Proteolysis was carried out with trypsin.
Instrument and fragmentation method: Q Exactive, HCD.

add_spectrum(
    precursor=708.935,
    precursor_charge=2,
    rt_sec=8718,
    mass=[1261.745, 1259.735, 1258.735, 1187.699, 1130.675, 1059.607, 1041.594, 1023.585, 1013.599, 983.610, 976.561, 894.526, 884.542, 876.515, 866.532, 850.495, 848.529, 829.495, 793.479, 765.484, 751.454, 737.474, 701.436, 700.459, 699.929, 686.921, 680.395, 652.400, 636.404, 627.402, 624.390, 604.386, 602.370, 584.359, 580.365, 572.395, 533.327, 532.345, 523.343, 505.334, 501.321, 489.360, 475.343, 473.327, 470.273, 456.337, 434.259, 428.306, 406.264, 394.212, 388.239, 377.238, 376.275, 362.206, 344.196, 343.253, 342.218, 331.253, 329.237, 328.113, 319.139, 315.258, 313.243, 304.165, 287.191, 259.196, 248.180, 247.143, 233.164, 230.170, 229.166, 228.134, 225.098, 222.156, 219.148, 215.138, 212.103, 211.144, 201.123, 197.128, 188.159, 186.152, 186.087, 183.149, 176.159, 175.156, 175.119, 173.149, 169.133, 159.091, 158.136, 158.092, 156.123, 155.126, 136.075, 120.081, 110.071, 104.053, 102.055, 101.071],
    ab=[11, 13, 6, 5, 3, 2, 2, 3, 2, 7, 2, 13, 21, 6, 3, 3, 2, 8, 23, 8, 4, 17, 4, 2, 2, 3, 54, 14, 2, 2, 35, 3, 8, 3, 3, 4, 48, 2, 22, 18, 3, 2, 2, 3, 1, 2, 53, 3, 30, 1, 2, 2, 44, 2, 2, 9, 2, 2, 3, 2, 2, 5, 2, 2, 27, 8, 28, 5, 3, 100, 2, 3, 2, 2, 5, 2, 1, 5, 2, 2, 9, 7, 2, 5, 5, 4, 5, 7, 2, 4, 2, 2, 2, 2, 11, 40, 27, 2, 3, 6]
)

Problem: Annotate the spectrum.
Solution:
120.081 imm(F)
197.128 internal IT-18
215.138 internal IT
219.148 internal FV-28
230.170 tag ion
247.143 internal FV
259.196 a(1)
287.191 b(1)
344.196 internal FIT-18
362.206 internal FIT
376.275 y(1)
394.212 internal FVF
406.264 a(2)
434.259 b(2)
505.334 a(3)
523.343 y(2)
533.327 b(3)
624.390 y(3)
652.400 a(4)
680.395 b(4)
699.929 parent-18(2+)
737.474 y(4)
765.484 a(5)
793.479 b(5)
866.532 y(5)-18
876.515 b(6)-18
884.542 y(5)
894.526 b(6)
983.610 y(6)
1013.599 a(7)
1023.585 b(7)-18
1041.594 b(7)
1130.675 y(7)

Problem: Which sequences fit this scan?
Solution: [+229.1629]-GFVFITFK[+229.1629]
Posterior probability: 99%

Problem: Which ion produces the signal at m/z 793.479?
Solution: Assignment for m/z 793.479: b(5), i.e. the first 5 residues (GFVFI), charge 1+.